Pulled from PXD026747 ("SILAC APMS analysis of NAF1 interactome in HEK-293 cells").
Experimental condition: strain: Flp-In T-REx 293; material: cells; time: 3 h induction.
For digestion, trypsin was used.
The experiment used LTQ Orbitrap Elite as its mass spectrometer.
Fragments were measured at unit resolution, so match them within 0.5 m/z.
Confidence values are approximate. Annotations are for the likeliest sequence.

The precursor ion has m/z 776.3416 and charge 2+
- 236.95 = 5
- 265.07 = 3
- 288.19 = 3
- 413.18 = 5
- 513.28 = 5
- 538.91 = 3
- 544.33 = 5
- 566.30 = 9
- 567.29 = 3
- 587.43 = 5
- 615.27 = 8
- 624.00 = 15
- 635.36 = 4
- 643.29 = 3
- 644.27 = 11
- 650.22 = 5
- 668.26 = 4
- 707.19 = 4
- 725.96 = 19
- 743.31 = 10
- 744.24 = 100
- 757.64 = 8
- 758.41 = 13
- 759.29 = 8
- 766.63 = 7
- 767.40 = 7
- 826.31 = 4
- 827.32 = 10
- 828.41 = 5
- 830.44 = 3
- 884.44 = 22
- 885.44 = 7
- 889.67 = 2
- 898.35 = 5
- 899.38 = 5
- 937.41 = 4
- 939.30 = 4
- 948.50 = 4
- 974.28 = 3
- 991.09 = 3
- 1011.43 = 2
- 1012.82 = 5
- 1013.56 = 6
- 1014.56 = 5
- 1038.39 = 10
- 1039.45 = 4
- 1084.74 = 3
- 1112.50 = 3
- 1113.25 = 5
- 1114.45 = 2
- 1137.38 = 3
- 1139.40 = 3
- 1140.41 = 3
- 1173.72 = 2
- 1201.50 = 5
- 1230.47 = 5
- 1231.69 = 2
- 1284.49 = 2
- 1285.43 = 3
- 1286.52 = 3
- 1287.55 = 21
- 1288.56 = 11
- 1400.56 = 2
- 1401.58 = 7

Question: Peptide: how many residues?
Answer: Residue count: 14.

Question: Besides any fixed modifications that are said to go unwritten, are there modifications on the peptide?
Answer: Yes. Modification list: carbamidomethylation on C5 and a SILAC label on K14.

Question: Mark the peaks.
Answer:
- 413.18: y3
- 544.33: y4
- 615.27: y5
- 827.32: y7
- 884.44: y8
- 1013.56: y9
- 587.43: y10++
- 1230.47: y11
- 1287.55: y12
- 644.27: y12++
- 725.96: y13++
- 265.07: b2
- 668.26: b6
- 937.41: b9
- 1139.40: b11
- 1401.58: b13
- 650.22: b6-H2O
- 707.19: b7-H2O
- 1284.49: b12-H2O
- 767.40: prec-H2O++
- 828.41: y7 isotope
- 885.44: y8 isotope
- 1288.56: y12 isotope

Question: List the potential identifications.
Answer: {"TYGGC[Carbamidomethyl]EGPDAMYVK[Label:2H(4)]": "very strong"}

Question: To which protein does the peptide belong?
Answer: Elongin-C (ELOC, Q15369), residues 7 to 20.

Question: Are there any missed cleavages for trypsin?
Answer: Zero.

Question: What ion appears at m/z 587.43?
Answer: At m/z 587.43: y10++, corresponding to the last 10 residues (CEGPDAMYVK), charge 2+.